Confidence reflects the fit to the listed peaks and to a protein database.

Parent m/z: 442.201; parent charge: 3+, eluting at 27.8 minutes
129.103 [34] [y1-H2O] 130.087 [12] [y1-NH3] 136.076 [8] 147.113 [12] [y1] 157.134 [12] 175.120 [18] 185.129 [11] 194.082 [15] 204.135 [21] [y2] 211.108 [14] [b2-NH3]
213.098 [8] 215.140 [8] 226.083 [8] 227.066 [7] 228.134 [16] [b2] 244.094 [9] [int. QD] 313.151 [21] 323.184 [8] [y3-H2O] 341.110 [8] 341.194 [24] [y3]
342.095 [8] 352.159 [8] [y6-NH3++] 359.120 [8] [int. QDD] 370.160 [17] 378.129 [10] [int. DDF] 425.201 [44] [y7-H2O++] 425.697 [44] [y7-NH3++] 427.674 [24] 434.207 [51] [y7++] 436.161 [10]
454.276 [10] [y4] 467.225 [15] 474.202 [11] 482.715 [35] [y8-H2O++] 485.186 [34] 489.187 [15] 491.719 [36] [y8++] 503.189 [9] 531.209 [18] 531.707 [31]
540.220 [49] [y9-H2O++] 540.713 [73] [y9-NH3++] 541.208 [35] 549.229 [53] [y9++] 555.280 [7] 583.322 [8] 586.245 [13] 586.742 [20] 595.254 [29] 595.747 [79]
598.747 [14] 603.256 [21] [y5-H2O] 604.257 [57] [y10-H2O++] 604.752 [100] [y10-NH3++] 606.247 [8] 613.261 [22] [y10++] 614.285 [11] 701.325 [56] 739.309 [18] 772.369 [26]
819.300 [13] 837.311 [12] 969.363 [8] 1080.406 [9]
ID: VQDDFVEIHGK plus a calcium ion in place of two protons (+37.947 Da), site not determined
Conf.: 0.90
Also possible: none in contention
Protein match: Alpha-crystallin A chain (CRYAA, P02489)
Location: 89-99
Precursor neutral mass: 1323.581 Da

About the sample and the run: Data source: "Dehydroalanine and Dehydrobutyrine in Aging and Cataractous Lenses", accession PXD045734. The sample analysed here came from Homo sapiens. The sample: material: lens fiber cells; extract: urea-insoluble fraction. The enzyme used for digestion was trypsin. Fragmentation was carried out by HCD, with Q Exactive as the instrument.